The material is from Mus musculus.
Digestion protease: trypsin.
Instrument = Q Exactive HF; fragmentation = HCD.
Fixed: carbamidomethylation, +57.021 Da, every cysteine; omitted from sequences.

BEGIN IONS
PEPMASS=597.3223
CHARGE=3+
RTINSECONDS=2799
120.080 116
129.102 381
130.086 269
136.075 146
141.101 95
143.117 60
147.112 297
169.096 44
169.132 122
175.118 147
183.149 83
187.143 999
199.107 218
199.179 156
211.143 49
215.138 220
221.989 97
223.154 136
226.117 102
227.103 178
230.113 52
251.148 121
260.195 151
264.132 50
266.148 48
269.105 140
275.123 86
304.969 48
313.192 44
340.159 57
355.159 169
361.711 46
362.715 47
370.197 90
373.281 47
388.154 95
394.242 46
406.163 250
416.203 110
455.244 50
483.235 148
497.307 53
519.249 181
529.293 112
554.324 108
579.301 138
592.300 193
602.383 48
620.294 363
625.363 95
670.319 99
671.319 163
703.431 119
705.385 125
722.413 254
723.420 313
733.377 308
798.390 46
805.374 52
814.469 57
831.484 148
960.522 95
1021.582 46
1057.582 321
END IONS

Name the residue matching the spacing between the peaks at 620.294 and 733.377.
For a gap of 113.083, the match is leucine or isoleucine (L/I), with residue mass 113.084.

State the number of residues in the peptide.
The peptide has 15 residues.

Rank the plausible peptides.
TLMHHIPEQTTQLLK (secure)

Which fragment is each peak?
y3²⁺ (187.143) | y1-H2O (129.102) | b5 (620.294) | y9 (1057.582) | b6 (733.377) | y1 (147.112) | y1-NH3 (130.086) | internal MHH (406.163) | b2 (215.138) | internal PE-CO (199.107) | a5 (592.300) | internal LMHH (519.249) | internal PE (227.103) | internal PEQ (355.159) | y2 (260.195) | b4 (483.235) | y7 (831.484) | internal MH (269.105) | internal HI-CO (223.154) | a6 (705.385) | internal HI (251.148) | y6 (703.431) | y9²⁺ (529.293) | y8 (960.522) | internal HH (275.123) | internal IP-CO (183.149) | y7-NH3 (814.469) | internal QT (230.113) | a4 (455.244) | internal IP (211.143) | y5 (602.383) | y3 (373.281)
Probable second peptide in the scan: M(+15.99)EKPPAPPSLPAGPPGVK, charge 3, m/z 595.99; its peaks: y5 (497.307) | y6 (554.324) | y7 (625.363) | b6 (670.319) | y8 (722.413)